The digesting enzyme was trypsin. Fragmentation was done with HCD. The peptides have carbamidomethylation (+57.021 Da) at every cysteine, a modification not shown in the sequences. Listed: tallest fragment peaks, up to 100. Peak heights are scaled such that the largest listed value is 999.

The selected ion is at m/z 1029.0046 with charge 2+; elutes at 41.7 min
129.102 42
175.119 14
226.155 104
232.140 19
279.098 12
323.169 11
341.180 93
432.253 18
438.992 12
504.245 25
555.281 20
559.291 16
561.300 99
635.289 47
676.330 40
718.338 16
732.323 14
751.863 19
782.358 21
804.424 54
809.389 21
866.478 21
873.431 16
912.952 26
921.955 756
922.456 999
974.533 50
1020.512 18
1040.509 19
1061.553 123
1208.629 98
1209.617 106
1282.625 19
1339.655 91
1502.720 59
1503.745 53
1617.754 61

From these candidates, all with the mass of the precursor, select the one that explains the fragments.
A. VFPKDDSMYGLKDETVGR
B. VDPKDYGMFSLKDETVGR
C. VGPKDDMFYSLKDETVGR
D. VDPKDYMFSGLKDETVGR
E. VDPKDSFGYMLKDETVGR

It is D, VDPKDYMFSGLKDETVGR. Number of matched b and y ions: 7 for A, 16 for B, 6 for C, 18 for D and 13 for E.

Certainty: almost certain
Fragment annotation: 175.119 y1; 232.140 y2; 432.253 y4; 561.300 y5; 676.330 y6; 804.424 y7; 974.533 y9; 1061.553 y10; 1208.629 y11; 1339.655 y12; 1502.720 y13; 751.863 y13^2; 1617.754 y14; 809.389 y14^2; 873.431 y15^2; 921.955 y16^2; 555.281 b5; 718.338 b6; 912.952 y16-H2O^2; 226.155 int PK; 279.098 int DY; 341.180 int DPK; 504.245 int PKDY; 635.289 int PKDYM; 782.358 int PKDYMF; 922.456 y16^2 M+1